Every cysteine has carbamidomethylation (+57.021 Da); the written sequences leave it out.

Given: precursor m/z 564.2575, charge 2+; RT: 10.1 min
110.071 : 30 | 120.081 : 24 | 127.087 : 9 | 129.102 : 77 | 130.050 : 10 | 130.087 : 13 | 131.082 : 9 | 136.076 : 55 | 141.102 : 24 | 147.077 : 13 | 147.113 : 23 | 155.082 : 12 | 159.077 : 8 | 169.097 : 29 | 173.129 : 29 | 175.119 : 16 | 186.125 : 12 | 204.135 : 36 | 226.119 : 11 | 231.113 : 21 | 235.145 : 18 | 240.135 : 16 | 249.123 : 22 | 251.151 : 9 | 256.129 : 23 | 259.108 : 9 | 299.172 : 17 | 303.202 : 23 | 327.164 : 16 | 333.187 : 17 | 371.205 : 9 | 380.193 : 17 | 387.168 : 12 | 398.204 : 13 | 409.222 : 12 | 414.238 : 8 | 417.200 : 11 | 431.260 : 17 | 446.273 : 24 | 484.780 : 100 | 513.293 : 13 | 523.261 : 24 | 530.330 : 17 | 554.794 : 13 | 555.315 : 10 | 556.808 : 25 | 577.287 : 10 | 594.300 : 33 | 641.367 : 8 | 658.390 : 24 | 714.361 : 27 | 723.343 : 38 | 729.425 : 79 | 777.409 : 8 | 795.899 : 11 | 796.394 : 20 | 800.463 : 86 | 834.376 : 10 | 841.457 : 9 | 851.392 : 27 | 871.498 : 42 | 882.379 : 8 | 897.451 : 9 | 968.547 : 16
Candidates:
1) EFQEANYAR (99%)
Calculated monoisotopic mass: 1126.5043 Da
Precursor mass error: -3.4 ppm
Share of listed intensity explained: 21%
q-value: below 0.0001
Protein: Polyhomeotic-like protein 1 (PHC1, P78364)
Residues: 844-852
Taxon: Homo sapiens
Neutral mass: 1126.500 Da
Explained peaks:
110.071 : 30 <n/a> | 120.081 : 24 <imm. F> | 127.087 : 9 <n/a> | 129.102 : 77 <n/a> | 130.050 : 10 <n/a> | 130.087 : 13 <n/a> | 131.082 : 9 <n/a> | 136.076 : 55 <imm. Y> | 141.102 : 24 <n/a> | 147.077 : 13 <n/a> | 147.113 : 23 <n/a> | 155.082 : 12 <n/a> | 159.077 : 8 <n/a> | 169.097 : 29 <n/a> | 173.129 : 29 <n/a> | 175.119 : 16 <y1> | 186.125 : 12 <n/a> | 204.135 : 36 <n/a> | 226.119 : 11 <n/a> | 231.113 : 21 <n/a> | 235.145 : 18 <n/a> | 240.135 : 16 <n/a> | 249.123 : 22 <a2> | 251.151 : 9 <n/a> | 256.129 : 23 <n/a> | 259.108 : 9 <b2-H2O> | 299.172 : 17 <n/a> | 303.202 : 23 <n/a> | 327.164 : 16 <n/a> | 333.187 : 17 <n/a> | 371.205 : 9 <n/a> | 380.193 : 17 <n/a> | 387.168 : 12 <b3-H2O> | 398.204 : 13 <n/a> | 409.222 : 12 <y3> | 414.238 : 8 <n/a> | 417.200 : 11 <y7-H2O^2> | 431.260 : 17 <n/a> | 446.273 : 24 <n/a> | 484.780 : 100 <n/a> | 513.293 : 13 <n/a> | 523.261 : 24 <y4> | 530.330 : 17 <n/a> | 554.794 : 13 <n/a> | 555.315 : 10 <n/a> | 556.808 : 25 <n/a> | 577.287 : 10 <n/a> | 594.300 : 33 <y5> | 641.367 : 8 <n/a> | 658.390 : 24 <n/a> | 714.361 : 27 <n/a> | 723.343 : 38 <y6> | 729.425 : 79 <n/a> | 777.409 : 8 <n/a> | 795.899 : 11 <n/a> | 796.394 : 20 <n/a> | 800.463 : 86 <n/a> | 834.376 : 10 <y7-NH3> | 841.457 : 9 <n/a> | 851.392 : 27 <y7> | 871.498 : 42 <n/a> | 882.379 : 8 <b7> | 897.451 : 9 <n/a> | 968.547 : 16 <n/a>

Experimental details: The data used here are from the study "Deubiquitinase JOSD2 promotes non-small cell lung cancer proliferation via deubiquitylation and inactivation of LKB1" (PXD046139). The origin of the sample is Homo sapiens. The protein sample was treated with trypsin for digestion. The mass spectrometer used was Q Exactive Plus, with HCD as the fragmentation method.